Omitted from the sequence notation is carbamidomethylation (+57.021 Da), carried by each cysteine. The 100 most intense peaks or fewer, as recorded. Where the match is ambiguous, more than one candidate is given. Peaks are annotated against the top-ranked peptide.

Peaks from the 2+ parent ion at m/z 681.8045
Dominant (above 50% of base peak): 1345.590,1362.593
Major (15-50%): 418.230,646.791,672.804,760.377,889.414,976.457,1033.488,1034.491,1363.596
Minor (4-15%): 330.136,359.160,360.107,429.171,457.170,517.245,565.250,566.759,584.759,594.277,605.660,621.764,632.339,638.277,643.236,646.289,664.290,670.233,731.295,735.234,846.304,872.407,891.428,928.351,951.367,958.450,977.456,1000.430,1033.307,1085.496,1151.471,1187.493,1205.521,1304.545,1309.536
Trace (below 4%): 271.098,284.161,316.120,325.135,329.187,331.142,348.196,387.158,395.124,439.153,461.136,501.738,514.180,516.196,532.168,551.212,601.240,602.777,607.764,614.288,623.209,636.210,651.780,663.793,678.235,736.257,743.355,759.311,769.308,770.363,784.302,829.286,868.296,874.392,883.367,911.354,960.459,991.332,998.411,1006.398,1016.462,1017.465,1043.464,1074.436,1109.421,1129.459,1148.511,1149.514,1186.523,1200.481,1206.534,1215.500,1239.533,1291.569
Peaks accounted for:
418.23,y4+
760.38,y7+ +QDV
889.41,y8+ +E
976.46,y9+ +S
1033.49,y10+ +G
517.25,y10++
602.78,y12++ +GN
1291.57,y13+ +S
646.29,y13++
330.14,b4+
387.16,b5+ +G
731.30,b8+ +SEQ
846.30,b9+ +D
329.19,y3-H2O+
743.36,y7-NH3+
872.41,y8-NH3+
958.45,y9-H2O+
1016.46,y10-NH3+
565.25,y11-H2O++
1186.52,y12-H2O+
1187.49,y12-NH3+
457.17,b6-NH3+
829.29,b9-NH3+
928.35,b10-NH3+
998.41,b11-H2O+
672.80,precursor-H2O++
331.14,b4+ isotope
977.46,y9+ isotope
1017.47,y10-NH3+ isotope
1034.49,y10+ isotope
Shortlist:
1. ASGNGSEQDVAEAK (high, 99%)
Formula: C53H87N17O25
Monoisotopic mass: 1361.6059 Da
Precursor mass error: -8.4 ppm
Matched intensity: 38%
Cleavages seen: 9 of 13
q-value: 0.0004
Source protein: ATP synthase subunit delta, mitochondrial (PDIGIT_LOCUS7522, A0A9W4XVF5)
Protein positions: 182-195
Organism: Periconia digitata
Order not shown by the fragments: G3-N4, A11-K14

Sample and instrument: The origin of the sample is Periconia digitata. Conditions of this sample: strain: Y3 (CNCM I-4278); material: mycelium. The proteins were cleaved with trypsin. Spectrometer: timsTOF Pro.